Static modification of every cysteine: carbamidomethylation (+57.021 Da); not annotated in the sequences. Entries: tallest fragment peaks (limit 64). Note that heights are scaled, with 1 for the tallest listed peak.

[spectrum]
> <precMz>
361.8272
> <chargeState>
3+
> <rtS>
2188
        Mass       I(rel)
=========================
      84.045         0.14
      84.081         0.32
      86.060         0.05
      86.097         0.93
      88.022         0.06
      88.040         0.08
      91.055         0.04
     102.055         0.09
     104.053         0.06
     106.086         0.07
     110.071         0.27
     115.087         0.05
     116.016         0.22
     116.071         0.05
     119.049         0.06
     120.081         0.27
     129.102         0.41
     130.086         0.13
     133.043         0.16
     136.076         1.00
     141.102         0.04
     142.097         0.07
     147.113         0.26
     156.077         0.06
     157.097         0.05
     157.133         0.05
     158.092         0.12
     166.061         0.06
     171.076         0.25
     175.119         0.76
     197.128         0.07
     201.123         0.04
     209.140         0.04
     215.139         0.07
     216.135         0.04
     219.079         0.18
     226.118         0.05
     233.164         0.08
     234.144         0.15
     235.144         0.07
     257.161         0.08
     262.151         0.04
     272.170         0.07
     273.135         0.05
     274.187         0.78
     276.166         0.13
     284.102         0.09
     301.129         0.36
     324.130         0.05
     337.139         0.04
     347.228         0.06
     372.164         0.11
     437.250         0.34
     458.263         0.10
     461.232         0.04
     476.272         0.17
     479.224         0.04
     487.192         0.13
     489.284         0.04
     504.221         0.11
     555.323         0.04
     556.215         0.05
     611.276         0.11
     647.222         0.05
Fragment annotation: 88.04 imm(D); 110.07 imm(H); 133.04 imm(C(cam)); 136.08 imm(Y); 158.09 y1-NH3; 175.12 y1; 257.16 y2-NH3; 273.14 a2; 274.19 y2; 301.13 b2; 324.13 int(HAD); 372.16 b3; 437.25 y3; 487.19 b4; 647.22 b5
Possible peptides: {"YHADCYVR": "very strong, 99%"}
Modifications: only the fixed ones
Monoisotopic mass: 1082.4604 Da
Intensity explained: 43%
Order taken from the database: Y1-H2

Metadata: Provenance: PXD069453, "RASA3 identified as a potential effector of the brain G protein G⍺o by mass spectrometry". The sample comes from Mus musculus. Sample details: material: whole brain lysate immunoprecipitate; treatment: anti-Gαo IP, GDP; dose: 100 µM nucleotide; extract: gel plug in-gel tryptic digest. Digestion protease: trypsin. The data come from Q Exactive Plus.